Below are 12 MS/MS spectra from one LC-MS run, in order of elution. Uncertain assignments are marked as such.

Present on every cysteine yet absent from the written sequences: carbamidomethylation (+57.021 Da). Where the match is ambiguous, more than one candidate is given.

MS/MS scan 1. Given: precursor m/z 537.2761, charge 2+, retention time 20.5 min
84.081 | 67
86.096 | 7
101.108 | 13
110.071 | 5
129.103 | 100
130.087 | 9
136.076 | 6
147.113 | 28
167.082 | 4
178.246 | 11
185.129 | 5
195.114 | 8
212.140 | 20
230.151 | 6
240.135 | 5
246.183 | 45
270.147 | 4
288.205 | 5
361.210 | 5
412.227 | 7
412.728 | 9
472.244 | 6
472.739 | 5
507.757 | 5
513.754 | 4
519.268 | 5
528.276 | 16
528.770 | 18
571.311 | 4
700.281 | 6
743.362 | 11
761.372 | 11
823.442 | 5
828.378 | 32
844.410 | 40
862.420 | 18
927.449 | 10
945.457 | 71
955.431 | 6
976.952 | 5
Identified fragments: 147.113 is y1, 246.183 is y2, 361.210 is y3, 472.244 is y4, 571.311 is y5, 743.362 is y7, 844.410 is y8, 945.457 is y9, 230.151 is b2, 828.378 is b8, 927.449 is b9, 129.103 is y1-18, 130.087 is y1-17, 212.140 is b2-18, 101.108 is a1, 528.276 is p-18^2, 528.770 is p-17^2, 84.081 is immonium K-17
Interpretation: KTTGDVE[-18.0106]DVK (medium); alternatively KTTGDVED[-18.0106]VK (very low)

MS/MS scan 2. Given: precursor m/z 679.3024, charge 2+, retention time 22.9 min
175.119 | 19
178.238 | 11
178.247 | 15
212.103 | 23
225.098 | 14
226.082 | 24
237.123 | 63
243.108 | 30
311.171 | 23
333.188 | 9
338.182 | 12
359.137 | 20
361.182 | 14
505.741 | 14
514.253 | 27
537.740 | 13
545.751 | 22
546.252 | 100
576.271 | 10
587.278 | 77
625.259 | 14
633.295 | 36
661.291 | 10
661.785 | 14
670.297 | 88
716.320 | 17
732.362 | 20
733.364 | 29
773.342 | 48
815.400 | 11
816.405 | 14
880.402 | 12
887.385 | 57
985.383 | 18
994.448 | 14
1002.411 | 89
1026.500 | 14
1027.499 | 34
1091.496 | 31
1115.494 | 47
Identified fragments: -
Interpretation: unidentified

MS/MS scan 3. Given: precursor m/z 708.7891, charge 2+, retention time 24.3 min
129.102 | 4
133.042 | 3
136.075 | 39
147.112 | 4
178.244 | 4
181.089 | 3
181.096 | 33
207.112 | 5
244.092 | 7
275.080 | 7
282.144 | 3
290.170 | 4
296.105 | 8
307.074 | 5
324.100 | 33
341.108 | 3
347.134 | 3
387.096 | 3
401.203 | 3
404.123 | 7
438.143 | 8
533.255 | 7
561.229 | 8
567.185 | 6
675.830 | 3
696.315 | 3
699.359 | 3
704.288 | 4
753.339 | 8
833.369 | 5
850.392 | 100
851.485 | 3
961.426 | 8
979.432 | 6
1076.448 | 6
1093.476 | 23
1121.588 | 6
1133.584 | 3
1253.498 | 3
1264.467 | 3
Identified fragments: 147.112 is y1, 290.170 is y2, 533.255 is y4, 696.315 is y5, 753.339 is y6, 850.392 is y7, 979.432 is y8, 1093.476 is y9, 1253.498 is y10, 324.100 is b2, 438.143 is b3, 567.185 is b4, 129.102 is y1-18, 401.203 is y3-18, 833.369 is y7-17, 961.426 is y8-18, 1076.448 is y9-17, 296.105 is a2, 244.092 is internal NE, 275.080 is internal CN, 404.123 is internal CNE, 561.229 is internal PGYNE, 704.288 is internal PGYNEE[+14.0157], 133.042 is immonium C(cam), 136.075 is immonium Y
Interpretation: YCNEPGYNEE[+14.0157]K (fairly high)
Backbone bonds with an ion: 9 of 10

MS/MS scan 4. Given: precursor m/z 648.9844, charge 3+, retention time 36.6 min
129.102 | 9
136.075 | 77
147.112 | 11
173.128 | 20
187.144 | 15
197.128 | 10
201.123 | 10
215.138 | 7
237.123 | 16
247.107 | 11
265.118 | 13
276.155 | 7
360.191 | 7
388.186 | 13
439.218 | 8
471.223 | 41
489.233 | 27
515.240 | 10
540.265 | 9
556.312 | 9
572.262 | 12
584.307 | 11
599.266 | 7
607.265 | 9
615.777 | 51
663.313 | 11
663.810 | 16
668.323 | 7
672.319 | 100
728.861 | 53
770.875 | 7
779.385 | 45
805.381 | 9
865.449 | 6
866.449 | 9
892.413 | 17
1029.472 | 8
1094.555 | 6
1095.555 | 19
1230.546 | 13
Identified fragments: 147.112 is y1, 276.155 is y2, 439.218 is y3, 540.265 is y4, 668.323 is y5, 805.381 is y6, 892.413 is y7, 1029.472 is y8, 515.240 is y8^2, 572.262 is y9^2, 1230.546 is y10, 615.777 is y10^2, 672.319 is y11^2, 728.861 is y12^2, 779.385 is y13^2, 388.186 is b3, 489.233 is b4, 129.102 is y1-18, 607.265 is y10-17^2, 663.313 is y11-18^2, 663.810 is y11-17^2, 770.875 is y13-17^2, 471.223 is b4-18, 584.307 is b5-18, 197.128 is a2, 360.191 is a3, 173.128 is internal IS-28, 187.144 is internal TI-28, 201.123 is internal IS, 215.138 is internal TI, 237.123 is internal YT-28, 247.107 is internal YT-18, 265.118 is internal YT, 136.075 is immonium Y
Interpretation: [-18.0106]-ELYTIISNHSHQTYEK (medium)

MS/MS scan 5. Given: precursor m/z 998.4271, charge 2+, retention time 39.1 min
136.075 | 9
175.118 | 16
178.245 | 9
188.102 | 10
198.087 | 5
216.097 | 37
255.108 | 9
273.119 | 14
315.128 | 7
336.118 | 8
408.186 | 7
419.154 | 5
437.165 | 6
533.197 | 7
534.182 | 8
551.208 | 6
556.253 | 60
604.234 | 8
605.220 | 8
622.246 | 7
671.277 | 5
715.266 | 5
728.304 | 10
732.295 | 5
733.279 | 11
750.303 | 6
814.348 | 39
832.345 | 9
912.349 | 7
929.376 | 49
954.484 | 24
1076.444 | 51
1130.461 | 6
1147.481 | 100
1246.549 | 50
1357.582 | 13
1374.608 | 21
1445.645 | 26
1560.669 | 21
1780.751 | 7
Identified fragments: 175.118 is y1, 556.253 is y4, 671.277 is y5, 728.304 is y6, 929.376 is y8, 1076.444 is y9, 1147.481 is y10, 1246.549 is y11, 1374.608 is y12, 1445.645 is y13, 1560.669 is y14, 1780.751 is y16, 216.097 is b2, 273.119 is b3, 551.208 is b5, 622.246 is b6, 750.303 is b7, 912.349 is y8-17, 1130.461 is y10-17, 1357.582 is y12-17, 198.087 is b2-18, 255.108 is b3-18, 419.154 is b4-17, 533.197 is b5-18, 534.182 is b5-17, 604.234 is b6-18, 605.220 is b6-17, 732.295 is b7-18, 733.279 is b7-17, 832.345 is b8-17, 188.102 is a2, 315.128 is internal DAQ, 336.118 is internal GYD, 437.165 is internal TGYD, 136.075 is immonium Y
Interpretation: NTGYDAQVAFNSGN[+0.9840]SMYR (fairly high); alternatively NTGYDAQVAFN[+0.9840]SGNSMYR (very low)
Backbone bonds with an ion: 13 of 17

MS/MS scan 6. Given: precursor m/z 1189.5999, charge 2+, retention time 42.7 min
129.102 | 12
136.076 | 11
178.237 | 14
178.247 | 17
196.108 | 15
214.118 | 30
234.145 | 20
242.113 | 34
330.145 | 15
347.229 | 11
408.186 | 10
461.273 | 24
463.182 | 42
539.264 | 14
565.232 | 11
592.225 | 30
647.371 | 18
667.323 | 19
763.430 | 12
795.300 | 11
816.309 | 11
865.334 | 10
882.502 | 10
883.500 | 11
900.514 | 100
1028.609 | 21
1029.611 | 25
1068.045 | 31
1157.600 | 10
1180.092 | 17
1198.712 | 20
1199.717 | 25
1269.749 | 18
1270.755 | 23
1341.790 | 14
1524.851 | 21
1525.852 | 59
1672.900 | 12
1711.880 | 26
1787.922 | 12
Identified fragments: -
Interpretation: unassigned

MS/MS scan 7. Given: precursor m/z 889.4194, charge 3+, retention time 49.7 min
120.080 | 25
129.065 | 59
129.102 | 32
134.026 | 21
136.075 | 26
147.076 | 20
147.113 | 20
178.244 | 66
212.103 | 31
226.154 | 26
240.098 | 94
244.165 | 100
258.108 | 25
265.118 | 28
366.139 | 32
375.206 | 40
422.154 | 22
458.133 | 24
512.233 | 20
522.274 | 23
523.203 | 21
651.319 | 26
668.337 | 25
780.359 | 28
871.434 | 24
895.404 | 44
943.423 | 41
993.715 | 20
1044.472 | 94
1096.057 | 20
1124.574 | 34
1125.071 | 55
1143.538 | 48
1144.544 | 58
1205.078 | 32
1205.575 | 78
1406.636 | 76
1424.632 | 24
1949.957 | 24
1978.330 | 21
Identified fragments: -
Interpretation: no peptide assigned

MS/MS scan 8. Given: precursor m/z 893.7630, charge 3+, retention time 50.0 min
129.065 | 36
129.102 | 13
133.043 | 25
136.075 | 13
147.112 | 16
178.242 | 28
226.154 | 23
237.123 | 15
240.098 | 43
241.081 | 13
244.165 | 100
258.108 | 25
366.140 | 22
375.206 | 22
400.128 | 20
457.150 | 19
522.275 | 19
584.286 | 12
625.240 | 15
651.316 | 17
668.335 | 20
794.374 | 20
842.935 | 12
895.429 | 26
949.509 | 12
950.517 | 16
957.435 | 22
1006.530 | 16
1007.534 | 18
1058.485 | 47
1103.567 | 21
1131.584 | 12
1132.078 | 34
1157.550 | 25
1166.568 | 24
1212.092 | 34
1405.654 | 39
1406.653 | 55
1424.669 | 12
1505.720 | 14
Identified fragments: 147.112 is y1, 244.165 is y2, 375.206 is y3, 522.275 is y4, 651.316 is y5, 794.374 is y6, 957.435 is y7, 1058.485 is y8, 1157.550 is y9, 1131.584 is y20^2, 258.108 is b2, 129.102 is y1-18, 226.154 is y2-18, 240.098 is b2-18, 241.081 is b2-17, 400.128 is b3-18, 457.150 is b4-18, 625.240 is b6-18, 1405.654 is b13-18, 133.043 is immonium C(cam), 136.075 is immonium Y, 1406.653 is b13-18 13C
Interpretation: EQCGPALRPIEGDVVTYE[+14.0157]EFMPK (fairly high)
Backbone bonds with an ion: 11 of 22

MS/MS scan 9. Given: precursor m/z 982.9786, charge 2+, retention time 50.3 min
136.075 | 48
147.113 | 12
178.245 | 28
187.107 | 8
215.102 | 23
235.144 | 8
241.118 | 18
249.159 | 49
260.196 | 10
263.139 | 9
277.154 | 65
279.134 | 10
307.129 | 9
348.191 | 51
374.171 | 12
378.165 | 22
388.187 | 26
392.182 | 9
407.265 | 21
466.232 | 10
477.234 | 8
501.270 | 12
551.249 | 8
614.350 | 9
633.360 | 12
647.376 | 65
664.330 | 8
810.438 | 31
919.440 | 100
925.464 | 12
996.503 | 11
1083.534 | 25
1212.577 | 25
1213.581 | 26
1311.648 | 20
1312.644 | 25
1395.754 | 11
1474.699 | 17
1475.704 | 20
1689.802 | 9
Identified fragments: 147.113 is y1, 260.196 is y2, 407.265 is y3, 647.376 is y5, 810.438 is y6, 925.464 is y7, 996.503 is y8, 1083.534 is y9, 1212.577 is y10, 1311.648 is y11, 1474.699 is y12, 277.154 is b2, 348.191 is b3, 249.159 is a2, 187.107 is internal AE[+14.0157]-28, 215.102 is internal AE[+14.0157], 235.144 is internal YV-28, 241.118 is internal PE[+14.0157], 263.139 is internal YV, 279.134 is internal E[+14.0157]Y-28, 307.129 is internal E[+14.0157]Y, 374.171 is internal YVE-18, 378.165 is internal AE[+14.0157]Y, 388.187 is internal PE[+14.0157]F, 392.182 is internal YVE, 477.234 is internal AE[+14.0157]YV, 501.270 is internal PE[+14.0157]FI, 551.249 is internal YPE[+14.0157]F, 136.075 is immonium Y, 1213.581 is y10 13C, 1312.644 is y11 13C, 1475.704 is y12 13C
Interpretation: YLAE[+14.0157]YVESADYPE[+14.0157]FIK (fairly high)
Backbone bonds with an ion: 13 of 15

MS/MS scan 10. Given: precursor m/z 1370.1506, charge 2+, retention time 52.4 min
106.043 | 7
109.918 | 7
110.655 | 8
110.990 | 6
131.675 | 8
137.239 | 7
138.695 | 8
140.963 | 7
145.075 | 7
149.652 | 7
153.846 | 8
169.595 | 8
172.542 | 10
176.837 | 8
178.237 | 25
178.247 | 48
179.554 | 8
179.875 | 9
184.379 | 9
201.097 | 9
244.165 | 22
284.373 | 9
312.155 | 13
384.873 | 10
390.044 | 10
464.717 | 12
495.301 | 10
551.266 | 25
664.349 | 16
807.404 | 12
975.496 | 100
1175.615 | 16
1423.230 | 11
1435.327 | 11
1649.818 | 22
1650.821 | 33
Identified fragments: 244.165 is y2, 551.266 is y4, 664.349 is y5, 807.404 is y6, 975.496 is y8, 1175.615 is y10, 1649.818 is y14, 312.155 is internal PE[+14.0157]A, 1650.821 is y14 13C
Interpretation: TAQAGQM[+15.9949]LGDTPE[+14.0157]AYSIPAE[+14.0157]ICFPK (very low)

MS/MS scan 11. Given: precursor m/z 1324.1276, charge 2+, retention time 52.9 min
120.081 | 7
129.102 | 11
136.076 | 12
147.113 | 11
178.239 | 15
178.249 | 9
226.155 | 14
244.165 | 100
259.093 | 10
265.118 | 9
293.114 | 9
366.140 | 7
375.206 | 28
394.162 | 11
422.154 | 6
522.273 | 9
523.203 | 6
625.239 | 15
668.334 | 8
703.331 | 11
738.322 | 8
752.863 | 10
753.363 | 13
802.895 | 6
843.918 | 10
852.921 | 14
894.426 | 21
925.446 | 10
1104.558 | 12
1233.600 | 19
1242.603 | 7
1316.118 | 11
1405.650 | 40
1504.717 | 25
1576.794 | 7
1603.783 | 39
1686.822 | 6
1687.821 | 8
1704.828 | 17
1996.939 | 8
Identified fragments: -
Interpretation: no peptide assigned

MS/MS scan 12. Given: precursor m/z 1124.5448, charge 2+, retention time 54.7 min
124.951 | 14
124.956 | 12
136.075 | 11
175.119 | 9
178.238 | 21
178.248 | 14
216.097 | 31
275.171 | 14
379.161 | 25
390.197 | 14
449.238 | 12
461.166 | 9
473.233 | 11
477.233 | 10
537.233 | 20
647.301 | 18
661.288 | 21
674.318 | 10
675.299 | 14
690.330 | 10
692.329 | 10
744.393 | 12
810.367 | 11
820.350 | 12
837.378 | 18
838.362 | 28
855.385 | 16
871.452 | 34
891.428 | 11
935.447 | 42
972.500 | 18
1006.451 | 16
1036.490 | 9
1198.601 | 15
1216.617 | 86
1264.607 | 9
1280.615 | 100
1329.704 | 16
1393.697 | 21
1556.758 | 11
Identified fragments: -
Interpretation: no peptide assigned

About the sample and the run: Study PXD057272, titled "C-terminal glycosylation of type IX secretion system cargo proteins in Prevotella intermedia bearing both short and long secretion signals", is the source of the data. Origin (species): Prevotella intermedia ATCC 25611 = DSM 20706. Peptides were generated by digestion with trypsin. Mass spectrometer: Orbitrap Fusion Lumos. Fragmentation method: HCD.